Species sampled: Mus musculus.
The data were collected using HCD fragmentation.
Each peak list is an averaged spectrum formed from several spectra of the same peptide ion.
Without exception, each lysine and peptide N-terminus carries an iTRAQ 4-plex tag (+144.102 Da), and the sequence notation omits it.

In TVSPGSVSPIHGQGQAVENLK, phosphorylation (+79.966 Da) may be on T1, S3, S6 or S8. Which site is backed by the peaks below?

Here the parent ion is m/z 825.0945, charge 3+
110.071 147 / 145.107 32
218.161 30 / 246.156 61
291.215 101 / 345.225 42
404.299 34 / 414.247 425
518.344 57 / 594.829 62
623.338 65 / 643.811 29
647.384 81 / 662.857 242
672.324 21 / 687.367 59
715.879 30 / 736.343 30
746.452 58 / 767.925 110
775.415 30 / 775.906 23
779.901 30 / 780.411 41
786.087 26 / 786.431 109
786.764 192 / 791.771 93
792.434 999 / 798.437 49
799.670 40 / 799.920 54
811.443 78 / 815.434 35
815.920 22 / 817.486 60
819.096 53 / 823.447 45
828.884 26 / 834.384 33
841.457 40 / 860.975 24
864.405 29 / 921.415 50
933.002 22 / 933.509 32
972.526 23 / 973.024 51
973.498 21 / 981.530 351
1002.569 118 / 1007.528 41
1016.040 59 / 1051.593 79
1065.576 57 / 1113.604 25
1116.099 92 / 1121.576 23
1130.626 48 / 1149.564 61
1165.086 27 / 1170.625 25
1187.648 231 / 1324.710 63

The site is S3, and the peptide is written TVS(+79.97)PGSVSPIHGQGQAVENLK. Putting the modification on S3 matches b1 at 246.156 and b2 at 345.225; putting it on T1 does not. Compatible with y17^2+ at 933.002 and y18^2+ at 981.530: S3. Not compatible: S6. S3, not S8, is consistent with y14^2+ at 811.443, y15^2+ at 860.975 and y18^2+ at 981.530.

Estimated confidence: 99%
Interpreted peaks: 110.071 -> imm. H | 145.107 -> cleaved tag | 218.161 -> a1 | 246.156 -> b1 | 291.215 -> y1 | 345.225 -> b2 | 404.299 -> y2 | 414.247 -> b3-98 | 518.344 -> y3 | 594.829 -> b11-98^2+ | 623.338 -> b12-98^2+ | 643.811 -> b11^2+ | 647.384 -> y4 | 662.857 -> y11^2+ | 672.324 -> b12^2+ | 687.367 -> b13-98^2+ | 715.879 -> b14-98^2+ | 746.452 -> y5 | 767.925 -> y13^2+ | 779.901 -> b15-98^2+ | 780.411 -> b15-98^2+ M+1 | 792.434 -> p-98^3+ | 811.443 -> y14^2+ | 815.434 -> b16-98^2+ | 817.486 -> y6 | 819.096 -> p-18^3+ | 834.384 -> b7-18 | 841.457 -> b8-98 | 860.975 -> y15^2+ | 864.405 -> b16^2+ | 921.415 -> b8-18 | 933.002 -> y17^2+ | 933.509 -> y17^2+ M+1 | 972.526 -> y18-18^2+ | 973.024 -> y18-17^2+ | 981.530 -> y18^2+ | 1002.569 -> y8 | 1016.040 -> y19-98^2+ | 1051.593 -> b10-98 | 1065.576 -> y20-98^2+ | 1113.604 -> y9-17 | 1121.576 -> a10 | 1130.626 -> y9 | 1149.564 -> b10 | 1170.625 -> y10-17 | 1187.648 -> y10 | 1324.710 -> y11